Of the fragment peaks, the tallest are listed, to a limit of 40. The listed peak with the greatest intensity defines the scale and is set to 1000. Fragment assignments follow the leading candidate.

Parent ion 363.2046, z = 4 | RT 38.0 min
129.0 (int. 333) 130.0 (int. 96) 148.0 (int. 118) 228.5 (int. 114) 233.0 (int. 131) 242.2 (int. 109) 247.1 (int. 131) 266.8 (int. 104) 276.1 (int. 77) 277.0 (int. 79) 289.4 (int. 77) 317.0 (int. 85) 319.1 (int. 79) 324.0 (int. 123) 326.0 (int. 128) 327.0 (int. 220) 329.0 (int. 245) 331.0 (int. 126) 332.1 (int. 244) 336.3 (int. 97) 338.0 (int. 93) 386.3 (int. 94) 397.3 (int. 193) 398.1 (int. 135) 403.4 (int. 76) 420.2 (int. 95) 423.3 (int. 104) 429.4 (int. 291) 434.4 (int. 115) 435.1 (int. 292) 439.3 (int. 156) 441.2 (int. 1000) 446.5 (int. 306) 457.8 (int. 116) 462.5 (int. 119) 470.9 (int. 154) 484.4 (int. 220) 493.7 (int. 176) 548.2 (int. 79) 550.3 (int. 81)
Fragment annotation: 148.0 is y1 | 276.1 is y2 | 439.3 is y3 | 397.3 is y6²⁺ | 441.2 is y7²⁺ | 484.4 is y8²⁺ | 446.5 is y11³⁺ | 242.2 is b2 | 550.3 is y4-H2O
What it could be: {"(ac)-AKKLSSPKEYKE": 0.99}
Modified residues: acetylation on the N-terminus; Chemical formula: C65H108N16O21; Monoisotopic mass: 1448.7875 Da; Mass error: +1.2 ppm; Share of listed intensity explained: 34%; Backbone bonds with an ion: 8 of 11; Protein: 4-nitrophenylphosphatase (pho2, Q00472); Observed mass: 1448.789 Da; Stretches of unproven order: K3-L4, P7-E9

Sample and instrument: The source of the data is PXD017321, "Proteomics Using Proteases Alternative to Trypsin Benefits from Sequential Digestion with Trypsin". The specimen is from Schizosaccharomyces pombe OY26. Sample details: strain: oy26; material: whole cell lysate; extract: in-gel digest with GluC. The proteins underwent Glu-C digestion. Instrument and fragmentation method: LTQ Orbitrap Elite, CID. Expect fragment mass errors of up to 0.5 m/z.